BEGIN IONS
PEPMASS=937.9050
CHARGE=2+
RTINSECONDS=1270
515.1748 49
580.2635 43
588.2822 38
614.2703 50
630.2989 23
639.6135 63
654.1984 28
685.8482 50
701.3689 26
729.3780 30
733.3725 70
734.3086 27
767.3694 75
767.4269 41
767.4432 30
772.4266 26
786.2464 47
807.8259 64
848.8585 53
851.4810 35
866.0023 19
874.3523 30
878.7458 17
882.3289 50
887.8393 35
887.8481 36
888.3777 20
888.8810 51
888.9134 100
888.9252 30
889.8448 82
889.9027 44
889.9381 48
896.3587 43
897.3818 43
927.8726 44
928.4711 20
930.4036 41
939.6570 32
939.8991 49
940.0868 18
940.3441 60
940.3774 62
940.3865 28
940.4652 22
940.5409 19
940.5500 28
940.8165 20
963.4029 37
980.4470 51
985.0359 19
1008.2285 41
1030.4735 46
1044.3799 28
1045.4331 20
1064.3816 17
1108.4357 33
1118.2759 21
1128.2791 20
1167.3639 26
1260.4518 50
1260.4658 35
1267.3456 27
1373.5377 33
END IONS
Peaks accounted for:
767.37: y6
630.30: b6
729.38: b7 +V
896.36: b8 +S[+79.9663]
1108.44: b10 +PD
734.31: b13-NH3++
701.37: a7
888.91: precursor-H3PO4++
Suggested sequence: GSQNSRVS[+79.9663]PDFTQESR (fairly confident)
Modifications: phosphorylation on S8
Backbone bonds with an ion: 4 of 15
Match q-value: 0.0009
Organism: Homo sapiens
Precursor neutral mass: 1873.795 Da

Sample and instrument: Species: Homo sapiens. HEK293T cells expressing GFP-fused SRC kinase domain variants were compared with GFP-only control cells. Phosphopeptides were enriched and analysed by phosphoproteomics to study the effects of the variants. Protein digestion was performed with trypsin.